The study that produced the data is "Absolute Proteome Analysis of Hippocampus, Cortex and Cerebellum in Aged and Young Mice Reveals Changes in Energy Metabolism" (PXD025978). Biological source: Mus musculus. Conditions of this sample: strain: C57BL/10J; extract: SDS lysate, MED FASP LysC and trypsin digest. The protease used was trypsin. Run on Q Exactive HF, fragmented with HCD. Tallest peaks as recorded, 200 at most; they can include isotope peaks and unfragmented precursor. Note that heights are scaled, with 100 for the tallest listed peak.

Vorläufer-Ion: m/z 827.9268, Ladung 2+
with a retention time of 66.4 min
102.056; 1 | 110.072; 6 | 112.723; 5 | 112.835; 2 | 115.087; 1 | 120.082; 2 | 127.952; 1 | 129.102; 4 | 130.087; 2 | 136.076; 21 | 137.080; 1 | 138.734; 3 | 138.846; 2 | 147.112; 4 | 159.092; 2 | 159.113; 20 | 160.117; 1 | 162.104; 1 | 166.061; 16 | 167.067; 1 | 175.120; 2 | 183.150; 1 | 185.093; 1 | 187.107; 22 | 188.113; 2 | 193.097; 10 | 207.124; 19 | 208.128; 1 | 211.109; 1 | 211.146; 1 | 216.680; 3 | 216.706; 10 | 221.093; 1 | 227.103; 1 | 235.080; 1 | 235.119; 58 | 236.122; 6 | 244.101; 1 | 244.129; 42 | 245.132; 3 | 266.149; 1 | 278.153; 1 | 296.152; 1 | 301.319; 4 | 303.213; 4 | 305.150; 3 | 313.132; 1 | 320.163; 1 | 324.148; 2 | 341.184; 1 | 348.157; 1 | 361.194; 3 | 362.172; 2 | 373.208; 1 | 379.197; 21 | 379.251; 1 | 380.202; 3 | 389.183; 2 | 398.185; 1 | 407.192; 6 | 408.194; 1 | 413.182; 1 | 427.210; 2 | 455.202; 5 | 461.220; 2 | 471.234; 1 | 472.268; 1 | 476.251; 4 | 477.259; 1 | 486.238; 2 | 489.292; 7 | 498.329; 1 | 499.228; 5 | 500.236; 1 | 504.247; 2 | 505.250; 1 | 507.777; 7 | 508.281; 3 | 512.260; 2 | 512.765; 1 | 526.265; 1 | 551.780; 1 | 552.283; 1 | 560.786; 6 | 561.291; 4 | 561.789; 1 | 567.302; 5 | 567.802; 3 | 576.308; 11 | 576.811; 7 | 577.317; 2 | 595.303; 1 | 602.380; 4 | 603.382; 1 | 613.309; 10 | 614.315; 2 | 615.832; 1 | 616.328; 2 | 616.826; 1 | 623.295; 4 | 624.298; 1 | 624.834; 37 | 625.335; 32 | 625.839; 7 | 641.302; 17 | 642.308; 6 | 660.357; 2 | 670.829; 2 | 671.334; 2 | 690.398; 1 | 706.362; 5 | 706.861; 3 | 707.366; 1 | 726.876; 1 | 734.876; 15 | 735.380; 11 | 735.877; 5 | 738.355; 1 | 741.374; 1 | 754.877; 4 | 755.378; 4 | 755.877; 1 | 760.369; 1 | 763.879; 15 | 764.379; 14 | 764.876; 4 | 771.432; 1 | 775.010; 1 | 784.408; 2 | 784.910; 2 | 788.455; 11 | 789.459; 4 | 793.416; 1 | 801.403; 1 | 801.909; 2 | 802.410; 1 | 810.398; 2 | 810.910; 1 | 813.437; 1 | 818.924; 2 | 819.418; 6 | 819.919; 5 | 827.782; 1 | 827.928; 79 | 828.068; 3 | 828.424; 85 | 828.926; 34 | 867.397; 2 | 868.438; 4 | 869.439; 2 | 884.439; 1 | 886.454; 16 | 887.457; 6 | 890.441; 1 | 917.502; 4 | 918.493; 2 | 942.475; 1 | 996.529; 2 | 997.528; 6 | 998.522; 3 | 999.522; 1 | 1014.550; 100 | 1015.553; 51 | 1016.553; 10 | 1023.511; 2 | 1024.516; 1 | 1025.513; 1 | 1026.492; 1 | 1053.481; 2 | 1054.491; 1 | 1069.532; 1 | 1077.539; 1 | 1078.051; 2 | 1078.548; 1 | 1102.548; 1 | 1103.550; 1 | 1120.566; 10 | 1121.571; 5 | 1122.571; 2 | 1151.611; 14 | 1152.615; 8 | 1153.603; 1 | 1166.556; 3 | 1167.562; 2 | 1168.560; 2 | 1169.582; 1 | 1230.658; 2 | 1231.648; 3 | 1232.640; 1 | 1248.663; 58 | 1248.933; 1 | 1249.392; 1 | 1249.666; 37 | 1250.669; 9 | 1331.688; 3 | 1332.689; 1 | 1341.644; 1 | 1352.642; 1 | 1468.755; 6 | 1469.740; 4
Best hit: SVGYPHPEWIWRK
Est. probability: 99%
Mods: none; Share of listed intensity explained: 81%; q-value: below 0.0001; Source protein: Neuroplastin (Nptn, P97300); Residues: 260-272; Protein's organism: Mus musculus; Precursor neutral mass: 1653.839 Da; Order taken from the database: none
Ions assigned: 147.112 y1, 303.213 y2, 489.292 y3, 602.380 y4, 788.455 y5, 917.502 y6, 1014.550 y7, 507.777 y7(2+), 1151.611 y8, 576.308 y8(2+), 1248.663 y9, 624.834 y9(2+), 706.362 y10(2+), 1468.755 y11, 734.876 y11(2+), 784.408 y12(2+), 187.107 b2, 244.129 b3, 407.192 b4, 504.247 b5, 641.302 b6, 738.355 b7, 867.397 b8, 1053.481 b9, 1166.556 b10, 1352.642 b11, 754.877 b12(2+), 129.102 y1-18, 130.087 y1-17, 472.268 y3-17, 771.432 y5-17, 997.528 y7-17, 567.302 y8-18(2+), 1230.658 y9-18, 615.832 y9-18(2+), 389.183 b4-18, 486.238 b5-18, 623.295 b6-18, 159.113 a2, 379.197 a4, 476.251 a5, 613.309 a6, 818.924 prec-18(2+), 819.418 prec-17(2+), 827.928 prec(2+), 193.097 GY-28 internal, 207.124 PH-28 internal, 221.093 GY internal, 227.103 PE internal, 235.119 PH internal, 320.163 VGY internal, 413.182 PEW internal, 455.202 GYPH internal, 526.265 PEWI internal, 102.056 E immonium, 110.072 H immonium, 136.076 Y immonium, 159.092 W immonium, 137.080 Y immonium M+1, 160.117 a2 M+1, 188.113 b2 M+1, 208.128 PH-28 internal M+1, 236.122 PH internal M+1, 245.132 b3 M+1, 380.202 a4 M+1, 408.194 b4 M+1, 477.259 a5 M+1, 505.250 b5 M+1, 508.281 y7(2+) M+1, 567.802 y8-18(2+) M+1, 576.811 y8(2+) M+1, 577.317 y8(2+) M+2, 603.382 y4 M+1, 614.315 a6 M+1, 624.298 b6-18 M+1, 625.335 y9(2+) M+1, 625.839 y9(2+) M+2, 642.308 b6 M+1, 706.861 y10(2+) M+1, 707.366 y10(2+) M+2, 735.380 y11(2+) M+1, 735.877 y11(2+) M+2, 755.378 b12(2+) M+1, 755.877 b12(2+) M+2, 784.910 y12(2+) M+1, 789.459 y5 M+1, 819.919 prec-17(2+) M+1, 828.424 prec(2+) M+1, 828.926 prec(2+) M+2, 1015.553 y7 M+1, 1016.553 y7 M+2, 1054.491 b9 M+1, 1152.615 y8 M+1, 1167.562 b10 M+1, 1168.560 b10 M+2, 1249.666 y9 M+1, 1250.669 y9 M+2